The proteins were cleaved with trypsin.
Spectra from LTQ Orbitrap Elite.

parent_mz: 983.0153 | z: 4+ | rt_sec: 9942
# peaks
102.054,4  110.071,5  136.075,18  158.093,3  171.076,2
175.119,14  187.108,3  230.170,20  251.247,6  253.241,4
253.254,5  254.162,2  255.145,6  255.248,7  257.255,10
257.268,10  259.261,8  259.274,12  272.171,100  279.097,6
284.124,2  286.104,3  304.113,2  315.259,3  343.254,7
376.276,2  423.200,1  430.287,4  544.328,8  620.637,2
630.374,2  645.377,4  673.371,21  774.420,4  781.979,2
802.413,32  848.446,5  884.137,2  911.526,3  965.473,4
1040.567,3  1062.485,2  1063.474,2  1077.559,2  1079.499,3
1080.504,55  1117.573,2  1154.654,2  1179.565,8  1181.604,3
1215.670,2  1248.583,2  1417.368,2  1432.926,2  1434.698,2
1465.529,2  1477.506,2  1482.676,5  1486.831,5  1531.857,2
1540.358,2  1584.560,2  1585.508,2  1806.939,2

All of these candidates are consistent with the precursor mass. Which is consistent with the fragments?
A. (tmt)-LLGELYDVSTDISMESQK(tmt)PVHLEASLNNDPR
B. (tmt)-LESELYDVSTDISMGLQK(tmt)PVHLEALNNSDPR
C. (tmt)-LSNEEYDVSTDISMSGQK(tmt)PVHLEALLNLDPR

C.

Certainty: 0.99
Peak annotations: 102.054 is imm(E), 110.071 is imm(H), 136.075 is imm(Y), 158.093 is y1-NH3+, 175.119 is y1+, 187.108 is int VS, 230.170 is tag ion, 254.162 is y2-H2O+, 255.145 is y2-NH3+, 272.171 is y2+, 279.097 is int YD, 286.104 is int STD-H2O, 304.113 is int STD, 315.259 is a1+, 343.254 is b1+, 430.287 is b2+, 544.328 is b3+, 630.374 is int SGQK(tmt), 645.377 is a4+, 673.371 is b4+, 774.420 is a5+, 802.413 is b5+, 911.526 is y8+, 965.473 is b6+, 1040.567 is y9+, 1062.485 is b7-H2O+, 1063.474 is b7-NH3+, 1080.504 is b7+, 1179.565 is b8+, 1181.604 is b28+++, 1215.670 is y20-NH3++, 1248.583 is b9-H2O+, 1482.676 is b11+, 1486.831 is y13+